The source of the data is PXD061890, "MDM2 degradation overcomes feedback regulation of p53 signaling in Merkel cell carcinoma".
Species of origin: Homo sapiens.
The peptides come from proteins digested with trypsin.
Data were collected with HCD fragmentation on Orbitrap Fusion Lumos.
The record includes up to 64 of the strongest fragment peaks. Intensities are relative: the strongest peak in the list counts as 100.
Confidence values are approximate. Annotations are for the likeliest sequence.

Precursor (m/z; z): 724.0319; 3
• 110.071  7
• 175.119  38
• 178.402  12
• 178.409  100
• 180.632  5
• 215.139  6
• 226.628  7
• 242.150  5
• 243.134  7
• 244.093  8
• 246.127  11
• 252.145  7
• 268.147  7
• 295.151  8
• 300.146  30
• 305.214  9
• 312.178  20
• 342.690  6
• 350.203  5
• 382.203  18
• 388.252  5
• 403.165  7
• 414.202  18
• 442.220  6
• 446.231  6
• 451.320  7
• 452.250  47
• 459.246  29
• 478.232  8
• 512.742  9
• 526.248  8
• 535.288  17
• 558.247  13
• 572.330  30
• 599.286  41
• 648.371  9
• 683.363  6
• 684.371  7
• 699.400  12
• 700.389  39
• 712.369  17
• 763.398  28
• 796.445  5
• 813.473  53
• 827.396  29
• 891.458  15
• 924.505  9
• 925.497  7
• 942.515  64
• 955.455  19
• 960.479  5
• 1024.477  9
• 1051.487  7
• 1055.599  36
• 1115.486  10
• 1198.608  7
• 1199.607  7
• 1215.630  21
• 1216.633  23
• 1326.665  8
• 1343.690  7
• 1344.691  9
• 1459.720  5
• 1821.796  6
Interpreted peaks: 175.119 y1; 312.178 y2; 459.246 y3; 572.330 y4; 700.389 y5; 813.473 y6; 942.515 y7; 1055.599 y8; 1215.630 y9; 1343.690 y10; 452.250 b1; 599.286 b2; 712.369 b3; 827.396 b4; 955.455 b5; 1115.486 b6; 295.151 y2-NH3; 442.220 y3-NH3; 683.363 y5-NH3; 796.445 y6-NH3; 924.505 y7-H2O; 925.497 y7-NH3; 1198.608 y9-NH3; 1326.665 y10-NH3; 535.288 b2-CH4SO; 648.371 b3-CH4SO; 763.398 b4-CH4SO; 891.458 b5-CH4SO; 1051.487 b6-CH4SO; 684.371 a3; 215.139 int(LE-CO); 242.150 int(LQ); 243.134 int(LE); 244.093 int(DQ); 403.165 int(C(cam)LE); 110.071 immonium H; 305.214 tag ion; 1199.607 y9-NH3 iso1; 1216.633 y9 iso1; 1344.691 y10 iso1
ID: (tmtpro)-M(ox)M(ox)LDQC(cam)LELQLFHR [99%]
Molecular formula: C87[13C]7H153N23[15N]2O27S3
Theoretical neutral mass: 2169.0705 Da
Mass error: +1.5 ppm
Intensity explained: 69%
Backbone bonds with an ion: 13 of 13
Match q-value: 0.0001
Order taken from the database: none